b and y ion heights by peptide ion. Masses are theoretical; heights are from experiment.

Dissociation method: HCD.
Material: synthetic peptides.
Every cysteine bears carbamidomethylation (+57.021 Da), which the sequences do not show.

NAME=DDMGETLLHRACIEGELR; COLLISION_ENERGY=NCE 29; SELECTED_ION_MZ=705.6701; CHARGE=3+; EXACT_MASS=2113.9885
Ion m/z  INTENSITY  Annotation
175.119  4  y(1)
231.061  18  b(2)
288.203  22  y(2)
362.102  4  b(3)
419.123  6  b(4)
474.267  5  y(4)
548.166  4  b(5)
552.285  20  y(9)^2+
584.774  5  b(10)^2+
603.310  5  y(5)
620.293  2  b(11)^2+
620.814  33  y(10)^2+
649.213  3  b(6)
677.356  37  y(11)^2+
733.898  30  y(12)^2+
756.850  1  b(13)^2+
762.297  1  b(7)
784.422  52  y(13)^2+
821.372  3  b(14)^2+
848.944  22  y(14)^2+
875.382  1  b(8)
876.424  2  y(7)
877.454  100  y(15)^2+
914.404  10  b(16)^2+
942.975  21  y(16)^2+
947.461  5  y(8)
1012.440  2  b(9)

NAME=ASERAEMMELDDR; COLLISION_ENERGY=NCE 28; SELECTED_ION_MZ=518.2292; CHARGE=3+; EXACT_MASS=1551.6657
Ion m/z  INTENSITY  Annotation
159.076  5  b(2)
175.119  18  y(1)
259.632  5  y(4)^2+
290.146  45  y(2)
322.654  8  b(6)^2+
388.174  7  b(7)^2+
389.674  7  y(6)^2+
405.173  41  y(3)
444.220  2  b(4)
455.194  2  y(7)^2+
515.257  2  b(5)
518.257  100  y(4)
644.300  64  b(6)
647.299  96  y(5)
697.806  31  y(11)^2+
741.322  33  y(12)^2+
775.340  97  b(7)
778.340  42  y(6)
906.381  32  b(8)
909.380  9  y(7)
1035.423  20  b(9)

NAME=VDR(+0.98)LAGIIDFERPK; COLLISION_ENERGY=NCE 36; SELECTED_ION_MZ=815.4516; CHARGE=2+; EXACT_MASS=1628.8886
Ion m/z  INTENSITY  Annotation
147.113  2  y(1)
215.103  39  b(2)
244.166  9  y(2)
372.188  47  b(3)
400.267  17  y(3)
452.748  2  y(7)^2+
485.272  4  b(4)
529.309  7  y(4)
537.801  3  y(9)^2+
551.301  2  b(10)^2+
573.319  4  y(10)^2+
629.861  3  y(11)^2+
676.378  61  y(5)
791.405  40  y(6)
904.489  71  y(7)
1017.573  28  y(8)
1074.594  100  y(9)
1145.631  100  y(10)
1258.715  34  y(11)

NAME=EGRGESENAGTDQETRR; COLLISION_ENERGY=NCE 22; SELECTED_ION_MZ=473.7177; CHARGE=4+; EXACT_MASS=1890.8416
Ion m/z  INTENSITY  Annotation
216.638  1  y(3)^2+
321.493  1  y(8)^3+
345.188  6  y(5)^2+
373.159  7  b(7)^2+
383.187  11  y(10)^3+
402.702  9  y(6)^2+
430.181  13  b(8)^2+
453.225  16  y(7)^2+
465.699  12  b(9)^2+
481.736  100  y(8)^2+
517.255  56  y(9)^2+
529.237  3  b(5)
574.276  70  y(10)^2+
588.274  2  y(16)^3+
616.269  5  b(6)
638.797  3  y(11)^2+
682.313  2  y(12)^2+
745.311  10  b(7)
859.354  4  b(8)

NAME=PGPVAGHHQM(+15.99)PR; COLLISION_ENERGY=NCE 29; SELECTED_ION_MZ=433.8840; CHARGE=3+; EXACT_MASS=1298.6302
Ion m/z  INTENSITY  Annotation
155.081  35  b(2)
272.172  6  y(2)
342.666  28  y(5)^2+
411.195  7  y(6)^2+
439.706  5  y(7)^2+
475.225  59  y(8)^2+
524.759  19  y(9)^2+
547.266  19  y(4)
573.285  44  y(10)^2+
601.796  100  y(11)^2+
616.320  8  b(7)
684.325  16  y(5)
878.405  6  y(7)
949.442  6  y(8)

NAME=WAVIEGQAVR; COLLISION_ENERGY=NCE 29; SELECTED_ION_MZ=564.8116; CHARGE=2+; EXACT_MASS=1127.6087
Ion m/z  INTENSITY  Annotation
175.119  6  y(1)
258.124  97  b(2)
274.187  3  y(2)
345.224  4  y(3)
357.192  41  b(3)
386.719  4  y(7)^2+
436.253  3  y(8)^2+
470.276  4  b(4)
473.283  4  y(4)
530.305  47  y(5)
599.319  2  b(5)
659.347  77  y(6)
772.431  100  y(7)
871.500  96  y(8)
942.537  38  y(9)

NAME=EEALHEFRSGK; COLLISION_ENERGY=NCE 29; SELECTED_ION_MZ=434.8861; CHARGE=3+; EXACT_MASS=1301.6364
Ion m/z  INTENSITY  Annotation
147.113  3  y(1)
259.092  3  b(2)
291.166  2  y(3)
297.672  19  y(5)^2+
362.193  12  y(6)^2+
430.722  100  y(7)^2+
447.267  2  y(4)
487.264  23  y(8)^2+
522.783  38  y(9)^2+
578.773  21  b(10)^2+
587.304  6  y(10)^2+
594.336  15  y(5)
723.378  22  y(6)
860.437  6  y(7)

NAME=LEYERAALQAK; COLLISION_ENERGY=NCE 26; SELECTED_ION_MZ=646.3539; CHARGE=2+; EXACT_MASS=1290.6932
Ion m/z  INTENSITY  Annotation
147.113  59  y(1)
218.150  82  y(2)
243.134  41  b(2)
346.208  26  y(3)
379.238  4  y(7)^2+
406.197  7  b(3)
417.211  3  b(7)^2+
459.293  16  y(4)
473.753  9  b(8)^2+
525.291  100  y(9)^2+
530.330  8  y(5)
535.240  6  b(4)
537.783  39  b(9)^2+
573.301  18  b(10)^2+
589.812  21  y(10)^2+
601.367  11  y(6)
691.341  10  b(5)
757.468  13  y(7)
762.378  8  b(6)
833.415  34  b(7)
886.510  6  y(8)
946.499  59  b(8)
1049.574  24  y(9)
1074.558  93  b(9)
1145.595  70  b(10)

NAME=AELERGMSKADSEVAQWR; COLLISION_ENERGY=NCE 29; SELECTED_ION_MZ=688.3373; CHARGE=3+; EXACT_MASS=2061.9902
Ion m/z  INTENSITY  Annotation
175.119  13  y(1)
201.087  29  b(2)
314.171  4  b(3)
361.198  6  y(2)
489.257  20  y(3)
501.755  12  b(9)^2+
537.274  64  b(10)^2+
560.294  70  y(4)
594.788  100  b(11)^2+
599.315  5  b(5)
638.304  19  b(12)^2+
638.818  7  y(11)^2+
659.362  71  y(5)
702.825  34  b(13)^2+
752.359  24  b(14)^2+
787.377  29  b(7)
787.878  7  b(15)^2+
788.405  40  y(6)
874.409  35  b(8)
875.437  88  y(7)
931.963  33  y(16)^2+
990.464  66  y(8)
1002.504  25  b(9)
1061.501  53  y(9)

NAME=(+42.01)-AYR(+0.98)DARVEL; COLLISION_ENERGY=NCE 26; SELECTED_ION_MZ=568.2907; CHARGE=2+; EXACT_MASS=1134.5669
Ion m/z  INTENSITY  Annotation
132.102  21  y(1)
261.145  7  y(2)
277.118  18  b(2)
360.213  5  y(3)
388.688  8  b(6)^2+
430.235  7  y(7)^2+
511.767  39  y(8)^2+
516.314  11  y(4)
587.351  19  y(5)
702.378  100  y(6)
776.369  14  b(6)
859.463  18  y(7)
875.437  20  b(7)
1004.480  19  b(8)
1022.527  2  y(8)

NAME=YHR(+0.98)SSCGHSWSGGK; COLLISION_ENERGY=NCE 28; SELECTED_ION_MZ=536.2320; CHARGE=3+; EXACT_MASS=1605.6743
Ion m/z  INTENSITY  Annotation
147.113  9  y(1)
204.134  7  y(2)
261.156  4  y(3)
301.130  100  b(2)
348.188  13  y(4)
379.683  8  y(7)^2+
458.215  11  b(3)
488.209  8  y(9)^2+
493.698  4  b(8)^2+
531.725  15  y(10)^2+
534.267  15  y(5)
575.241  96  y(11)^2+
621.299  33  y(6)
632.279  33  b(5)
653.783  40  y(12)^2+
722.313  13  y(13)^2+
730.792  7  b(13)^2+
758.358  8  y(7)
815.379  7  y(8)
1149.474  2  y(11)

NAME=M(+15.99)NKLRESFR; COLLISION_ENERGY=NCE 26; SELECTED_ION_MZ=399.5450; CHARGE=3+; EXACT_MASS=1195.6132
Ion m/z  INTENSITY  Annotation
175.119  5  y(1)
262.086  4  b(2)
322.187  2  y(2)
330.187  2  b(5)^2+
347.685  15  y(5)^2+
404.227  100  y(6)^2+
409.219  9  y(3)
468.275  61  y(7)^2+
525.296  61  y(8)^2+
538.262  6  y(4)